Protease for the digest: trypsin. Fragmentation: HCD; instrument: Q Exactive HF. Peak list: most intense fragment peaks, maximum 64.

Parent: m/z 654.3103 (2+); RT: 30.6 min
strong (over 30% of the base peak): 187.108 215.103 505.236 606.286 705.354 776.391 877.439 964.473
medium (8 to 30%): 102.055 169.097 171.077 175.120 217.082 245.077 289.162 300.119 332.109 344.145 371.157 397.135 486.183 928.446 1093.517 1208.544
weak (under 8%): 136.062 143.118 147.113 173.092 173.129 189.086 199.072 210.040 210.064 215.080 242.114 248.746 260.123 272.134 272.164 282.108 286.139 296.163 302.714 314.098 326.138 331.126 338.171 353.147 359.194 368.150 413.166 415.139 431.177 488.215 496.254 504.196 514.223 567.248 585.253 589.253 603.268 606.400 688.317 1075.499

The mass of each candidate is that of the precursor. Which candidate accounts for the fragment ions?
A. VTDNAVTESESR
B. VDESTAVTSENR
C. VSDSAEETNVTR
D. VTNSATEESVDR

The answer is B, VDESTAVTSENR.

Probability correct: 0.99
Assignments: 102.055 immonium E; 171.077 internal ST-H2O; 173.092 internal TA; 175.120 y1+; 187.108 a2+; 189.086 internal ST; 199.072 internal ES-H2O; 215.103 b2+; 217.082 internal ES; 242.114 internal STA-H2O; 245.077 internal DE; 260.123 internal STA; 272.134 y2-NH3+; 272.164 internal TAV; 289.162 y2+; 314.098 internal DES-H2O; 326.138 b3-H2O+; 331.126 internal SEN; 332.109 internal DES; 344.145 b3+; 359.194 internal STAV; 413.166 b4-H2O+; 431.177 b4+; 488.215 y4-NH3+; 505.236 y4+; 585.253 b6-H2O+; 589.253 y5-NH3+; 603.268 b6+; 606.286 y5+; 705.354 y6+; 776.391 y7+; 877.439 y8+; 964.473 y9+; 1075.499 y10-H2O+; 1093.517 y10+; 1208.544 y11+